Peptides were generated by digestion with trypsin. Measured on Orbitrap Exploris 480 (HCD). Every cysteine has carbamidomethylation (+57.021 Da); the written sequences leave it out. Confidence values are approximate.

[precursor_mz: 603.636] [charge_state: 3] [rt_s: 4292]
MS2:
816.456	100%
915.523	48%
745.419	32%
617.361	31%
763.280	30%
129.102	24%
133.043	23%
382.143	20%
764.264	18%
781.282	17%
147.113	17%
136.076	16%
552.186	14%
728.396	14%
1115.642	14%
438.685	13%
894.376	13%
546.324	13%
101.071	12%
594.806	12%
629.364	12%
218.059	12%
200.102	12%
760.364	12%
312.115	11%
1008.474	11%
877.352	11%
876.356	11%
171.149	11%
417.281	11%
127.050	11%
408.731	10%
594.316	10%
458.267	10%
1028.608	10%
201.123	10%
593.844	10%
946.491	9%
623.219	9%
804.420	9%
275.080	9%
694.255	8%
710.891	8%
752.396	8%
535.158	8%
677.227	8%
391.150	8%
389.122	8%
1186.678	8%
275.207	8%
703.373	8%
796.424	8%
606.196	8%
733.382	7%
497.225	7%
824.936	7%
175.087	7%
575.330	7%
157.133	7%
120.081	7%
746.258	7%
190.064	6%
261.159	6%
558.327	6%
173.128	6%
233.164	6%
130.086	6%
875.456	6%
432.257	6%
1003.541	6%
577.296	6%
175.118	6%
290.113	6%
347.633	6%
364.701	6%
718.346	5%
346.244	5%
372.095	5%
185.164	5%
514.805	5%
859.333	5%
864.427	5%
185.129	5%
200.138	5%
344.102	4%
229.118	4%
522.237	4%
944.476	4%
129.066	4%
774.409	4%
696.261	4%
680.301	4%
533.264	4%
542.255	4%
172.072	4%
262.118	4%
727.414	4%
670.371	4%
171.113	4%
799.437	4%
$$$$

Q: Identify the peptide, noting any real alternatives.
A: CGGNYAASLVAQAEAAKK (prob. 0.99)

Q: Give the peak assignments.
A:
816.46 y(8)
915.52 y(9)
745.42 y(7)
617.36 y(6)
763.28 b(8)-H2O
129.10 y(1)-H2O
133.04 a(1)
764.26 b(8)-NH3
147.11 y(1)
136.08 immonium Y
552.19 b(5)
728.40 y(7)-NH3
1115.64 y(11)
894.38 b(9)
546.32 y(5)
101.07 immonium Q
629.36 y(13)^2
218.06 b(2)
200.10 internal AQ
877.35 b(9)-NH3
417.28 y(4)
408.73 y(8)^2
458.27 y(9)^2
1028.61 y(10)
201.12 internal SL
593.84 y(12)^2
623.22 b(6)
275.08 b(3)
694.26 b(7)
710.89 y(14)^2
535.16 b(5)-NH3
677.23 b(7)-NH3
389.12 b(4)
1186.68 y(12)
275.21 y(2)
796.42 y(16)^2
606.20 b(6)-NH3
824.94 y(17)^2
190.06 a(2)
558.33 y(11)^2
173.13 internal SL-CO
130.09 y(1)-NH3
364.70 y(7)-NH3^2
346.24 y(3)
372.10 b(4)-NH3
514.81 y(10)^2
200.14 internal AK
172.07 internal GN
727.41 y(7)-H2O
171.11 internal VA
799.44 y(8)-NH3
Probably co-isolated: VVGM[Oxidation]AGVLDSSR (2+, m/z 603.81): y(1) 175.12, y(5) 577.30, y(7) 733.38, y(8) 804.42, y(10) 1008.47